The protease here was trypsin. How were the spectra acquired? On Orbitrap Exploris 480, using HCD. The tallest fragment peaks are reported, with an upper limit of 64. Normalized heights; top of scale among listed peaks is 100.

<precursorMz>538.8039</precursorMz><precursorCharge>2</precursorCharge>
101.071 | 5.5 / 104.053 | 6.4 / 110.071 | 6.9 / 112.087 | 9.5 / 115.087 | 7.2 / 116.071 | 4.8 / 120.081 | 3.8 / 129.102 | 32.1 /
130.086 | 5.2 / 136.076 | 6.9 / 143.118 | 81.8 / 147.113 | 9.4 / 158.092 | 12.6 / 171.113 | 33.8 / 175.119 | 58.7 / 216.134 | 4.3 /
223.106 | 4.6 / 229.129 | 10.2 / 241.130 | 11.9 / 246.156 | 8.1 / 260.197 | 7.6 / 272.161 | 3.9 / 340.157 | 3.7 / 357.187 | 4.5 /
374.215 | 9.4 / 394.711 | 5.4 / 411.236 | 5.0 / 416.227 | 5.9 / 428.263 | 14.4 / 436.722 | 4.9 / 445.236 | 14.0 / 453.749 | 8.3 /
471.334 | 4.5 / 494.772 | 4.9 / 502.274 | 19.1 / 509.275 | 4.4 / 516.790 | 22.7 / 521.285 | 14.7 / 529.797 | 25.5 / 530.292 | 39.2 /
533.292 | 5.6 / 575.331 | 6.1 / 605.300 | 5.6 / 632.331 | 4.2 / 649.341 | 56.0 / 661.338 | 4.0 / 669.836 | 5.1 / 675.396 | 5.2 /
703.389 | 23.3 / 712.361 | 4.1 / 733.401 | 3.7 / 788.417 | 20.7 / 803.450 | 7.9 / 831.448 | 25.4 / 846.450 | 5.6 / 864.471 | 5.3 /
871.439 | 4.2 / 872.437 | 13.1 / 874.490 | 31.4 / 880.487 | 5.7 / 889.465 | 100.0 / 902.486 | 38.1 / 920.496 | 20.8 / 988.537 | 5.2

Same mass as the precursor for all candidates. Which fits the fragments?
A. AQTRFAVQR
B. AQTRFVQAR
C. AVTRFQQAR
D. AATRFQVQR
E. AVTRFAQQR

Option C.

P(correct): 0.99
Assignments:
175.119,y1 +R
246.156,y2 +A
374.215,y3 +Q
502.274,y4 +Q
649.341,y5 +F
453.749,y7 2+ +TR
171.113,b2 +AV
272.161,b3 +T
428.263,b4 +R
575.331,b5 +F
703.389,b6 +Q
831.448,b7 +Q
416.227,b7 2+
902.486,b8 +A
158.092,y1-NH3
229.129,y2-NH3
357.187,y3-NH3
788.417,y6-NH3
394.711,y6-NH3 2+
889.465,y7-NH3
445.236,y7-NH3 2+
988.537,y8-NH3
494.772,y8-NH3 2+
411.236,b4-NH3
143.118,a2
675.396,a6
803.450,a7
874.490,a8
529.797,p-H2O 2+
530.292,p-NH3 2+
101.071,Imm-Q
112.087,Imm-R-NH3
120.081,Imm-F